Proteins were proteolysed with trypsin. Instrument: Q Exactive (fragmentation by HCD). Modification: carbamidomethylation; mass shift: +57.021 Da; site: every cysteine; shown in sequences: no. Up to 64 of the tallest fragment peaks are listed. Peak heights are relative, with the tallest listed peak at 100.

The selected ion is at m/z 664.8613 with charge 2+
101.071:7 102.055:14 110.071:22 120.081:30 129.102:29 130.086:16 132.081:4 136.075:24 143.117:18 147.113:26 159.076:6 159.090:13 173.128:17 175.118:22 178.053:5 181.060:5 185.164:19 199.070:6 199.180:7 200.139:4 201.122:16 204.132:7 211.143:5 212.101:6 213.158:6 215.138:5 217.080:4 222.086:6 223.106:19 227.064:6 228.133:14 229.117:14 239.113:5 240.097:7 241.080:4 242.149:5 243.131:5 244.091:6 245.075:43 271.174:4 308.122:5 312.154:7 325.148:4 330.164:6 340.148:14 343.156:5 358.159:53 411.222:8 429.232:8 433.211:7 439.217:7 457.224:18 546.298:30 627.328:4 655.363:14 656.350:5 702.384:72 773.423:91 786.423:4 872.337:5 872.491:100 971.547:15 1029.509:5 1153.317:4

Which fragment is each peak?
175.118	y1 +R
433.211	y4 +SGN
546.298	y5 +L
702.384	y7 +GV
773.423	y8 +A
872.491	y9 +V
971.547	y10 +V
245.075	b2 +ED
358.159	b3 +L
457.224	b4 +V
627.328	b6 +VA
227.064	b2-H2O
340.148	b3-H2O
439.217	b4-H2O
102.055	a1
217.080	a2
330.164	a3
429.232	a4
656.350	prec-NH3++
173.128	internal LS-CO
185.164	internal LV-CO
201.122	internal LS
213.158	internal LV
228.133	internal VAG
229.117	internal DL

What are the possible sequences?
  EDLVVAGVLSGNR	near certain

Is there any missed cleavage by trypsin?
No missed sites.

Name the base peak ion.
Ion: y9. m/z: 872.491. Corresponds to the last 9 residues (VAGVLSGNR), charge 1+.

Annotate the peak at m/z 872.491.
You are looking at y9 at m/z 872.491, which corresponds to the last 9 residues (VAGVLSGNR), charge 1+.